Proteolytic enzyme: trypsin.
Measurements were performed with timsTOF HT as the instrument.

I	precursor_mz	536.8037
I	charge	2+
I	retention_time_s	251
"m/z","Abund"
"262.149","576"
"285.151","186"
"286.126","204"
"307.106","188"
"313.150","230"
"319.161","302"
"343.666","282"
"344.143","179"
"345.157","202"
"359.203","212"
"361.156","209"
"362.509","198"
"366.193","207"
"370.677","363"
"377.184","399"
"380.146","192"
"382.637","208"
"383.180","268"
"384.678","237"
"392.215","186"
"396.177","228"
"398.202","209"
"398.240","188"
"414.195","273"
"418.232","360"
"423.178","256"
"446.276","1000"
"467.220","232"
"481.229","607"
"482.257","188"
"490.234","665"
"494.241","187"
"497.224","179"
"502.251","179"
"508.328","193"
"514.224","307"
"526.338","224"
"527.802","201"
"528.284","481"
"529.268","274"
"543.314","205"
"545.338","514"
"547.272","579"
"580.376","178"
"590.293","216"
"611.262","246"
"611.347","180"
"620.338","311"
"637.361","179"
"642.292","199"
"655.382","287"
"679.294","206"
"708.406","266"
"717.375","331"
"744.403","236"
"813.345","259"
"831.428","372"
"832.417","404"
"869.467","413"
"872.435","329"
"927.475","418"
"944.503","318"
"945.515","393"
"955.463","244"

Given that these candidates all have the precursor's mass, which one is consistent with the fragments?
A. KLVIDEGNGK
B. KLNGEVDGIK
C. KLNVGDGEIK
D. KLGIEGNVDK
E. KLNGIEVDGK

E.

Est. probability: 99%
Marked peaks: 547.272 (y5), 528.284 (precursor-NH3^2), 927.475 (y9-NH3), 869.467 (b8), 831.428 (y8), 418.232 (y4), 717.375 (y7), 944.503 (y9), 319.161 (y3), 655.382 (b6), 529.268 (y5-H2O), 414.195 (NGIE internal), 526.338 (b5), 527.802 (precursor-H2O^2), 508.328 (b5-H2O), 398.240 (LNGI internal), 344.143 (EVD internal), 637.361 (b6-H2O)